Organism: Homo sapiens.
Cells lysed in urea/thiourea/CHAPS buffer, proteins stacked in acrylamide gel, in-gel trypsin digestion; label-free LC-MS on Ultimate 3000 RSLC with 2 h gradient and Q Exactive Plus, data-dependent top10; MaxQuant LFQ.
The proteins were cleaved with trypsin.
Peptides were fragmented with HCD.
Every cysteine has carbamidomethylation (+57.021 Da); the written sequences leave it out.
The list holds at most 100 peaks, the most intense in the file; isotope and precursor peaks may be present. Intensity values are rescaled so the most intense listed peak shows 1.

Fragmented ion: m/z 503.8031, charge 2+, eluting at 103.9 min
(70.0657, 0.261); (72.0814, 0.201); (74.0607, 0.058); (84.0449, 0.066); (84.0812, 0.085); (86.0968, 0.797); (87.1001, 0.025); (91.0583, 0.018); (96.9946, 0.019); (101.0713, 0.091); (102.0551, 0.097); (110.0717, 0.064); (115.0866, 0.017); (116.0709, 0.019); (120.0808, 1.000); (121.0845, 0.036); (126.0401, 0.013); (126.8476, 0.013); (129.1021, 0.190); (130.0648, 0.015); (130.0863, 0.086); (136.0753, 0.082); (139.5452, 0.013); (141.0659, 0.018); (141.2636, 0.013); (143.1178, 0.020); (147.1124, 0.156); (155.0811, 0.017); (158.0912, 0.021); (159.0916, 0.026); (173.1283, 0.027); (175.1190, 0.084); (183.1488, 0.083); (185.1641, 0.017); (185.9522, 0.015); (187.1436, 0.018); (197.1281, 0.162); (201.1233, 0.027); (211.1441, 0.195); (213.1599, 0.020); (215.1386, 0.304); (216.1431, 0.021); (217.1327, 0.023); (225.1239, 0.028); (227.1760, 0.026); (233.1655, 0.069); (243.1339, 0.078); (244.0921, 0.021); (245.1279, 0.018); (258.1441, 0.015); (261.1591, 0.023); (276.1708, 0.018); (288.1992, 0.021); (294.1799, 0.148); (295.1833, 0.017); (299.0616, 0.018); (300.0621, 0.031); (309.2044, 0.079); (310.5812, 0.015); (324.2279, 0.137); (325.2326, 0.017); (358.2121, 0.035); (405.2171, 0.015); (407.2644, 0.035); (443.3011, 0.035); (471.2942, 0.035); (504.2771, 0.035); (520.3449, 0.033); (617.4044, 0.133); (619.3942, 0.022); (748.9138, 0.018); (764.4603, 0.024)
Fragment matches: {"147.1124": "y(1) +K", "294.1799": "y(2) +F", "407.2644": "y(3) +L", "520.3449": "y(4) +L", "617.4044": "y(5) +P", "309.2044": "y(5)^2", "764.4603": "y(6) +F", "243.1339": "b(2) +EL", "129.1021": "y(1)-H2O", "130.0863": "y(1)-NH3", "276.1708": "y(2)-H2O", "225.1239": "b(2)-H2O", "102.0551": "a(1)", "215.1386": "a(2)", "183.1488": "int. PL-CO", "211.1441": "int. PL", "217.1327": "int. FP-CO", "227.1760": "int. LL", "233.1655": "int. LF-CO", "245.1279": "int. FP", "261.1591": "int. LF", "324.2279": "int. PLL", "358.2121": "int. LFP", "471.2942": "int. LFPL", "70.0657": "Imm-P", "84.0449": "Imm-E-H2O", "84.0812": "Imm-K-NH3", "86.0968": "Imm-L/I", "120.0808": "Imm-F", "87.1001": "Imm-L/I iso1", "121.0845": "Imm-F iso1", "216.1431": "a(2) iso1", "295.1833": "y(2) iso1", "325.2326": "int. PLL iso1"}
What it could be:
  ELFPLLFK (99%)
PTMs: none
Chemical formula: C52H79N9O11
Calculated monoisotopic mass: 1005.5899 Da
Precursor error: +1.7 ppm
Intensity explained: 76%
Bond coverage: 6 of 7
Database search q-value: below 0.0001
Protein match: Leucine-rich repeat-containing protein 14 (LRRC14, Q15048)
Residues: 29-36